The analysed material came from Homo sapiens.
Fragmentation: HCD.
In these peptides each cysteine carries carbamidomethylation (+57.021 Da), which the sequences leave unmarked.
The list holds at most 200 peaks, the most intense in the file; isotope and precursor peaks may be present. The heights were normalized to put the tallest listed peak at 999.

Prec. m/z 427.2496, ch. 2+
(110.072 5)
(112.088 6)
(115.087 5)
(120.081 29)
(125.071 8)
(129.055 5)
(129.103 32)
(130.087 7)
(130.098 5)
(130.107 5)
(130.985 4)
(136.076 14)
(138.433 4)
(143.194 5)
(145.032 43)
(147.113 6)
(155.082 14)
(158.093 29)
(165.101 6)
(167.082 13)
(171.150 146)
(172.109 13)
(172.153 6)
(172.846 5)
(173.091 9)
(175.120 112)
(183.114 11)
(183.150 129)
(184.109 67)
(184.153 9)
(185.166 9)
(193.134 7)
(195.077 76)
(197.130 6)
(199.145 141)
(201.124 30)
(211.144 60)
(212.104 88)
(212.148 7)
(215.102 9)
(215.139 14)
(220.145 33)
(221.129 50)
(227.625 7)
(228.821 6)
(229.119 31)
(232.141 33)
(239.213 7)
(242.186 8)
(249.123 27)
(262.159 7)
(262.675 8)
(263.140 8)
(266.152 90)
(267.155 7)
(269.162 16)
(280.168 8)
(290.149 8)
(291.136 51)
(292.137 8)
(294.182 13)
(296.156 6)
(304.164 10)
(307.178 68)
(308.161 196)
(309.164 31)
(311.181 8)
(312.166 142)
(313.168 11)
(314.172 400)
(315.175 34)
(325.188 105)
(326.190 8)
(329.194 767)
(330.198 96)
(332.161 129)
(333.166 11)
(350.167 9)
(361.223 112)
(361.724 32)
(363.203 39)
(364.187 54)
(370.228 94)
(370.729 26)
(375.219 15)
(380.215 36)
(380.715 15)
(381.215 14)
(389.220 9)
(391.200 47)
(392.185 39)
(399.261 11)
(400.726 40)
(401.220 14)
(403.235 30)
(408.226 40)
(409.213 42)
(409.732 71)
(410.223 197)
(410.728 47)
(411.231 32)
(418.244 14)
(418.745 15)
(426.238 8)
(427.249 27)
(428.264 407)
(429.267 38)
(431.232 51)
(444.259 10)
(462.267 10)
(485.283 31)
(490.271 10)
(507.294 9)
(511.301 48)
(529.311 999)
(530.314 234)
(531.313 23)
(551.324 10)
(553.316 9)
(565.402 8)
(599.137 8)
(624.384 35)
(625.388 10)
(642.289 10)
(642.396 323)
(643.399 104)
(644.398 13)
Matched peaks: [(175.12, "y1+ +R"), (232.14, "y2+ +G"), (329.19, "y3+ +P"), (529.31, "y5+ +TV"), (642.40, "y6+ +L"), (370.23, "y7++ +P"), (212.10, "b2+ +NP"), (325.19, "b3+ +L"), (158.09, "y1-NH3+"), (311.18, "y3-H2O+"), (312.17, "y3-NH3+"), (511.30, "y5-H2O+"), (624.38, "y6-H2O+"), (361.22, "y7-H2O++"), (195.08, "b2-NH3+"), (307.18, "b3-H2O+"), (308.16, "b3-NH3+"), (408.23, "b4-H2O+"), (409.21, "b4-NH3+"), (507.29, "b5-H2O+"), (184.11, "a2+"), (418.24, "precursor-H2O++"), (427.25, "precursor++"), (155.08, "int PG"), (183.11, "int TV-H2O"), (183.15, "int PL-CO"), (197.13, "int VP"), (201.12, "int TV"), (211.14, "int PL"), (215.14, "int LT"), (112.09, "imm R-NH3"), (184.15, "int PL-CO iso1"), (212.15, "int PL iso1"), (309.16, "b3-NH3+ iso1"), (313.17, "y3-NH3+ iso1"), (326.19, "b3+ iso1"), (330.20, "y3+ iso1"), (361.72, "y7-H2O++ iso1"), (370.73, "y7++ iso1"), (530.31, "y5+ iso1"), (531.31, "y5+ iso2"), (625.39, "y6-H2O+ iso1"), (643.40, "y6+ iso1"), (644.40, "y6+ iso2")]
Proposed sequence: NPLTVPGR (near certain)
Monoisotopic mass: 852.4818 Da; Explained intensity: 60%; Cleavages seen: 6 of 7; Taxon: Homo sapiens; Order not shown by the fragments: T4-V5